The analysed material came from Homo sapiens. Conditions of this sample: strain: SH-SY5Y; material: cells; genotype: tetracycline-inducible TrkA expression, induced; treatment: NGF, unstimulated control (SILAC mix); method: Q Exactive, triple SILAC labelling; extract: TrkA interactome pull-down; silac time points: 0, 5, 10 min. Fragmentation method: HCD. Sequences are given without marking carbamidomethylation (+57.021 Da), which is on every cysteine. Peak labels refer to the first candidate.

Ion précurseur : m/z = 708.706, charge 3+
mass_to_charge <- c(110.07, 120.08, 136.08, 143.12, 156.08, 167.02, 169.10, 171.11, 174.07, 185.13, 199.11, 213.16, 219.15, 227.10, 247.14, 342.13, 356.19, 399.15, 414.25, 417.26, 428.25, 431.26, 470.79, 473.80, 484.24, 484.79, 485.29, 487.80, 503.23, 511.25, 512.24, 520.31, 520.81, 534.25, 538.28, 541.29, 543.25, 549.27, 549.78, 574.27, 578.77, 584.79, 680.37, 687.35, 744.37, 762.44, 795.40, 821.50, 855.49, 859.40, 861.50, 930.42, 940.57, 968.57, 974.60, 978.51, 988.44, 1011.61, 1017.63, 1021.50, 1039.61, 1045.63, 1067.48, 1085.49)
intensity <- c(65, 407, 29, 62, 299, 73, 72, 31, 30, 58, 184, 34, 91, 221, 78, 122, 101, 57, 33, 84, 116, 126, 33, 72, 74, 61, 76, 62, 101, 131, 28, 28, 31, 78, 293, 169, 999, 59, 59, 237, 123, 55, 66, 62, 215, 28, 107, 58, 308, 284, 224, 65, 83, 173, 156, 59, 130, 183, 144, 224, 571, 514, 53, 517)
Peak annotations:
m/z 156.08: y1
m/z 356.19: y3
m/z 503.23: y4
m/z 574.27: y5
m/z 687.35: y6
m/z 744.37: y7
m/z 859.40: y8
m/z 988.44: y9
m/z 1085.49: y10
m/z 543.25: y10++
m/z 578.77: y11++
m/z 855.49: b8
m/z 428.25: b8++
m/z 968.57: b9
m/z 484.79: b9++
m/z 1039.61: b10
m/z 520.31: b10++
m/z 680.37: y7-CH4SO
m/z 795.40: y8-CH4SO
m/z 1021.50: y10-CH4SO
m/z 1067.48: y10-H2O
m/z 511.25: y10-CH4SO++
m/z 534.25: y10-H2O++
m/z 940.57: a9
m/z 1011.61: a10
m/z 143.12: int. GI-CO
m/z 169.10: int. PA
m/z 171.11: int. GI
m/z 185.13: int. LA
m/z 199.11: int. PE-CO
m/z 213.16: int. VL
m/z 227.10: int. PE
m/z 342.13: int. PED
m/z 399.15: int. PEDG
m/z 512.24: int. PEDGL
m/z 110.07: imm. H
m/z 120.08: imm. F
m/z 520.81: b10++ isotope
Leading candidate: FGINRPAVLAPEDGLAM[Oxidation]SLH (prob. 0.99)
Modifications: oxidation on M17; Calculated monoisotopic mass: 2123.0834 Da; Matched intensity: 71%; Species: Homo sapiens; Measured neutral mass: 2123.096 Da